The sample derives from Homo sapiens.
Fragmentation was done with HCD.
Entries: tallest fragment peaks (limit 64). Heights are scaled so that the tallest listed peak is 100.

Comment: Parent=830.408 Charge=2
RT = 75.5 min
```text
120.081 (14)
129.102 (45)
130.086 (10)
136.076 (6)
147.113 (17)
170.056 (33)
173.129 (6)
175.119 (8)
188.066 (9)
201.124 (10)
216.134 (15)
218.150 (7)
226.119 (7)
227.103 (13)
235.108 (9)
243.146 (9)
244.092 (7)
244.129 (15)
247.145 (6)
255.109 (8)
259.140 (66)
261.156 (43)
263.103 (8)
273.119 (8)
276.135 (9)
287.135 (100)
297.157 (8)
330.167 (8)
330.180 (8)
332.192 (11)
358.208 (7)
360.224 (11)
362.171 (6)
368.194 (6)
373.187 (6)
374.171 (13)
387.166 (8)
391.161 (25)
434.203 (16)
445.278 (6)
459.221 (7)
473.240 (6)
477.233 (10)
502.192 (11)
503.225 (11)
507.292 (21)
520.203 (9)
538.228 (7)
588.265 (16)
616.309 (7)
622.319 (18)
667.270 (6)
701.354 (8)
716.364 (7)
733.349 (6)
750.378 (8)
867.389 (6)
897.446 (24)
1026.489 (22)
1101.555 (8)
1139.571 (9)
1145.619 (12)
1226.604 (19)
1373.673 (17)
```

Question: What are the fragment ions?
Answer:
147.113 y1
261.156 y2
360.224 y3
507.292 y4
622.319 y5
750.378 y6
897.446 y7
1026.489 y8
1139.571 y9
1226.604 y10
1373.673 y11
188.066 b2
287.135 b3
434.203 b4
129.102 y1-H2O
130.086 y1-NH3
243.146 y2-H2O
244.129 y2-NH3
733.349 y6-NH3
170.056 b2-H2O
503.225 b5-H2O
616.309 b6-H2O
259.140 a3
173.129 int SL-CO
201.124 int SL
235.108 int FS
244.092 int QD
247.145 int VF
263.103 int DF
276.135 int FQ
330.167 int SLE
362.171 int DFV
391.161 int FQD
477.233 int FSLE
520.203 int EFQD
538.228 int FQDF
120.081 imm. F

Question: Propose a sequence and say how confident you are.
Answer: (+43.01)-SGVFSLEFQDFVNK
Chance of being right: 0.99

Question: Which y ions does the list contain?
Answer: y1, y2, y3, y4, y5, y6, y7, y8, y9, y10 and y11.

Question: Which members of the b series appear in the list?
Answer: b2, b3 and b4.

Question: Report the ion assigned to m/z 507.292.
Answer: m/z 507.292 is labelled y4, which refers to the last 4 residues (FVNK), charge 1+.